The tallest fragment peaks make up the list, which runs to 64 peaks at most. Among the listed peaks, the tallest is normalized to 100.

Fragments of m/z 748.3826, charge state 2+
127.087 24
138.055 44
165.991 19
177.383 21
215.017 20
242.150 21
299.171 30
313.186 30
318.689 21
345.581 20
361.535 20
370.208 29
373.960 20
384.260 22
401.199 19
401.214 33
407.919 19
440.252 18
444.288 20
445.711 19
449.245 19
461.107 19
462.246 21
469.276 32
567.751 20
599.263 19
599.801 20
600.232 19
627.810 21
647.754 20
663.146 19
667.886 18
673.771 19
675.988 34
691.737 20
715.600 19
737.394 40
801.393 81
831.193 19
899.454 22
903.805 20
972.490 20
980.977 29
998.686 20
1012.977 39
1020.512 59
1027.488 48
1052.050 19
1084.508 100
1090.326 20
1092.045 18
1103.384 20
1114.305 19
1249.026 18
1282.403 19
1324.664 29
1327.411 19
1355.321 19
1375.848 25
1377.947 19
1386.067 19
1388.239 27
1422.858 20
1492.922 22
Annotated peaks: b3 at 242.150, b4 at 299.171, y7^2+ at 401.199, y3 at 401.214, b6 at 469.276, y12^2+ at 627.810, y7-64 at 737.394, y7 at 801.393, y10-64 at 1020.512, y9 at 1027.488, y10 at 1084.508
Proposed sequence: AAVGLGPEPGM[Oxidation]VPER
Probability correct: 90%
PTMs: oxidation on M11
Calculated mass: 1494.7501 Da
Error: +0.4 ppm
Explained intensity: 30%
Bond coverage: 6 of 14
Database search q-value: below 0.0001
Taxon: Chlamydomonas reinhardtii

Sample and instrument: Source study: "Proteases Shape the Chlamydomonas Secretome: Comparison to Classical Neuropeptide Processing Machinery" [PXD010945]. This one is from Chlamydomonas reinhardtii. Recorded for this sample: material: soluble secretome of mating gametes; extract: SDS-PAGE gel slice, tryptic digest. The sample was digested using trypsin. Acquired on Orbitrap Fusion.